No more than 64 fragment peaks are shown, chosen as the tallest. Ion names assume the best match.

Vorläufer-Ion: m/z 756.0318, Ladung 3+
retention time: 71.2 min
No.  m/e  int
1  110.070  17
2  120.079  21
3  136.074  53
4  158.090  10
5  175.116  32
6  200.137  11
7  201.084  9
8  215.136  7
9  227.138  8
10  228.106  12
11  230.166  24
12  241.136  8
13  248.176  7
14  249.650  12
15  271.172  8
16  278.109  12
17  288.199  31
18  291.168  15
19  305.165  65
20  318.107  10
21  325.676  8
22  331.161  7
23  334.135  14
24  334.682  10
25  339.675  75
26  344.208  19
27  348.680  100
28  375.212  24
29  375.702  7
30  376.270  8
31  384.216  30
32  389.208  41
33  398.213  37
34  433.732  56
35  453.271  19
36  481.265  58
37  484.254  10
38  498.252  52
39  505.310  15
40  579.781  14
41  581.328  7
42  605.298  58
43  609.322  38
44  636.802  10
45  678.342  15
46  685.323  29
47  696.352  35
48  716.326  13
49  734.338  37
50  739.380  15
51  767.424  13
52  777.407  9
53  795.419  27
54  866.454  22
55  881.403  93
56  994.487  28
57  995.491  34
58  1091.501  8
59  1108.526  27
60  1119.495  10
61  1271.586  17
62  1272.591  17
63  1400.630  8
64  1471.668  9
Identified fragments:
- 175.116: y1 +R
- 288.199: y2 +L
- 605.298: y5 +GME
- 734.338: y6 +E
- 881.403: y7 +F
- 994.487: y8 +I
- 1108.526: y9 +N
- 1271.586: y10 +Y
- 1400.630: y11 +E
- 1471.668: y12 +A
- 344.208: b1 +[TMT6plex]-N
- 481.265: b2 +H
- 241.136: b2^2+
- 609.322: b3 +Q
- 305.165: b3^2+
- 696.352: b4 +S
- 348.680: b4^2+
- 795.419: b5 +V
- 398.213: b5^2+
- 866.454: b6 +A
- 433.732: b6^2+
- 995.491: b7 +E
- 498.252: b7^2+
- 579.781: b8^2+ +Y
- 1272.591: b9 +N
- 636.802: b9^2+
- 158.090: y1-NH3
- 271.172: y2-NH3
- 716.326: y6-H2O
- 1091.501: y9-NH3
- 678.342: b4-H2O
- 339.675: b4-H2O^2+
- 777.407: b5-H2O
- 389.208: b5-H2O^2+
- 453.271: a2
- 581.328: a3
- 767.424: a5
- 201.084: internal AE
- 278.109: internal YN
- 318.107: internal EGM
- 334.135: internal FEG
- 110.070: imm H
- 120.079: imm F
- 136.074: imm Y
- 230.166: cleaved tag
First choice: [TMT6plex]-NHQSVAEYNIFEGMELR
Reliability: 0.99
Chemical formula: C96[13C]4H153N26[15N]O31S
Calculated mass: 2265.1051 Da
Error: -13.9 ppm
Explained intensity: 84%
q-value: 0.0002
Taxon: Mus musculus
Neutral mass: 2265.074 Da
Order not shown by the fragments: G13-E15

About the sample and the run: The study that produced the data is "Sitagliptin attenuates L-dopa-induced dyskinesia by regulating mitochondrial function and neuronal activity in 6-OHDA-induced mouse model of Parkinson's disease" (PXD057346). The sample is from Mus musculus. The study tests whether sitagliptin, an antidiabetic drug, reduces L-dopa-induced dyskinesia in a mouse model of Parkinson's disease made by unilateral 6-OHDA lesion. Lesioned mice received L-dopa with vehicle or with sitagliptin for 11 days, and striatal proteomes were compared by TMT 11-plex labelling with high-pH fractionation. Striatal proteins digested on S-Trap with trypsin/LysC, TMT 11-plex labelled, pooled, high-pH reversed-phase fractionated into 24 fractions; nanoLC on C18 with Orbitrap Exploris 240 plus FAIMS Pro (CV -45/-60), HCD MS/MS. Experimental condition: run type: fraction series; material: striatum; mixed conditions: vehicle + L-dopa and sitagliptin + L-dopa; fraction: fraction 07. Digested with trypsin. The mass spectrometer used was Orbitrap Exploris 240, with HCD as the fragmentation method.